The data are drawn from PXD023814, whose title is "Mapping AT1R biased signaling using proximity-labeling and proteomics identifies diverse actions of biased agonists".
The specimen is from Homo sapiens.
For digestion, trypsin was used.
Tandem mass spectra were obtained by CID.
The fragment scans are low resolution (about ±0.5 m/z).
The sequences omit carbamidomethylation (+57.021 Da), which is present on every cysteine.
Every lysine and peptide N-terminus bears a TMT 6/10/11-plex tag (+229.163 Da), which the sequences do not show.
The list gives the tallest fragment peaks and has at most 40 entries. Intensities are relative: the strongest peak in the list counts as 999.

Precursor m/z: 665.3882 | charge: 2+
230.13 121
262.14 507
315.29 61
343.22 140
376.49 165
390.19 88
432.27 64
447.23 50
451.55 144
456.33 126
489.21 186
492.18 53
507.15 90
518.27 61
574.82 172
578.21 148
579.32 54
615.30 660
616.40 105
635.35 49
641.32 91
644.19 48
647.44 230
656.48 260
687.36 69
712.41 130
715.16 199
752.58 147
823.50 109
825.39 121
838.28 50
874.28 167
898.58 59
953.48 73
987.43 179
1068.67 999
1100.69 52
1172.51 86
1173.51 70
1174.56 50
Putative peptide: LLGQALQDSR
Assignment confidence: 0.99
Elemental formula: C54[13C]4H101N16[15N]O18 | Error: +0.3 ppm | Bond coverage: 7 of 9 | Protein's organism: Homo sapiens | Neutral mass: 1328.762 Da | Order not fixed by the main ion series: G3-Q4, S9-R10
Peaks accounted for:
b8 1068.67
y2 262.14
parent-H2O++ 656.48
y9 987.43
y8 874.28
b1 343.22
b5 712.41
b2 456.33
b6 825.39
b4 641.32
b7 953.48
a1 315.29